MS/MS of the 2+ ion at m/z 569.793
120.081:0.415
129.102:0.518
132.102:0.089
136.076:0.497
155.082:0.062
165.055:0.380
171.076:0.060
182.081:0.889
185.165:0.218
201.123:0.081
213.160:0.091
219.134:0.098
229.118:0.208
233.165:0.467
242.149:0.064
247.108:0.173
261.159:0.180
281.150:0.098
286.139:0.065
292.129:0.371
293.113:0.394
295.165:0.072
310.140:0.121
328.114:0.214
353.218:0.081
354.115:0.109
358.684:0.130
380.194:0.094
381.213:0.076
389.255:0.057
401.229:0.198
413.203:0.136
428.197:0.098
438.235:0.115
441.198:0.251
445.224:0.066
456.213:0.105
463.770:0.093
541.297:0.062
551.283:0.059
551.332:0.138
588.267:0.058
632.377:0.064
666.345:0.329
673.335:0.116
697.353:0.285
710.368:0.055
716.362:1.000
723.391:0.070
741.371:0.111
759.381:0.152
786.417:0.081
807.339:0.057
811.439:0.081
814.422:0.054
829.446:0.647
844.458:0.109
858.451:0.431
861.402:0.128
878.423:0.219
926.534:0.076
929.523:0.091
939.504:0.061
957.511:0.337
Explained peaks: 120.081 imm(F), 136.076 imm(Y), 182.081 y1, 201.123 int DI-CO, 229.118 int DI, 233.165 a2, 242.149 int IQ, 261.159 b2, 292.129 y2-H2O, 293.113 y2-NH3, 310.140 y2, 328.114 int PDD, 358.684 b6++, 389.255 b3, 441.198 int PDDI, 456.213 int KPDD, 716.362 b6, 811.439 b7-H2O, 829.446 b7, 861.402 y7-NH3, 878.423 y7, 957.511 b8
Top candidate: FLKPDDIQY (99%)
Modifications: none | Order not shown by the fragments: F1-L2, P4-D6

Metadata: Organism: Homo sapiens. Recorded for this sample: extract: HLA-I bound peptides (immunoprecipitation). The workflow contained no protease digestion step. Precursors were fragmented using HCD; instrument: Orbitrap Fusion Lumos.